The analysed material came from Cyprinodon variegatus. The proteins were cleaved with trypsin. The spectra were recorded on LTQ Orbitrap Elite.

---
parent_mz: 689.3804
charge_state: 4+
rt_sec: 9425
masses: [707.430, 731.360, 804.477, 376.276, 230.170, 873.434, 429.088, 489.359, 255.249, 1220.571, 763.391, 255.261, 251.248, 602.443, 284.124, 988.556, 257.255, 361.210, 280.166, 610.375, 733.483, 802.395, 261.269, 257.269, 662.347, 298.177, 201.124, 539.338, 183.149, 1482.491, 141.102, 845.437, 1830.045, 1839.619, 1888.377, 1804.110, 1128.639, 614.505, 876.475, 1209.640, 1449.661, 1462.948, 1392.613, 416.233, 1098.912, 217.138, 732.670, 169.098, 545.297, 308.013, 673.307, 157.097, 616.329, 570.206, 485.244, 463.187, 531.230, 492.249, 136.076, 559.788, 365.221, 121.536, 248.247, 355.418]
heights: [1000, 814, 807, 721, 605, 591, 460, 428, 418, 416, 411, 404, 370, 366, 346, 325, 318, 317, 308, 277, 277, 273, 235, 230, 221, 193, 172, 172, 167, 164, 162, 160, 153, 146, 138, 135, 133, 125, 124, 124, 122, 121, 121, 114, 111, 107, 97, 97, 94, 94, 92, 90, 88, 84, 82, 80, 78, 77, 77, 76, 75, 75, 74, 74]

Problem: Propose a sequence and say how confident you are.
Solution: [+229.1629]-MPSADAAPADLSPISLPSPPAYK[+229.1629], very likely, 90%

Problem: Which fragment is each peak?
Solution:
mz,ion
136.08,immonium Y
230.17,whole tag
280.17,internal-LSP-H2O
284.12,internal-PAD
298.18,internal-LSP
361.21,b1
376.28,y1
539.34,y2
545.30,b3
610.38,y3
616.33,b4
707.43,y4
731.36,b5
802.40,b6
804.48,y5
845.44,a7
873.43,b7
988.56,y7

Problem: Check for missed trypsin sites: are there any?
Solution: No, none.

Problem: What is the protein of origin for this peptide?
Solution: Transketolase (A0A3Q2CQS2), residues 292 to 314 (not unique: other genes encoding it, 1).

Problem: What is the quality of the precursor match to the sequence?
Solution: The theoretical value, m/z 689.3752, yields a relative error of +7.6 ppm.

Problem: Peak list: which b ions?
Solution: b1, b3, b4, b5, b6 and b7.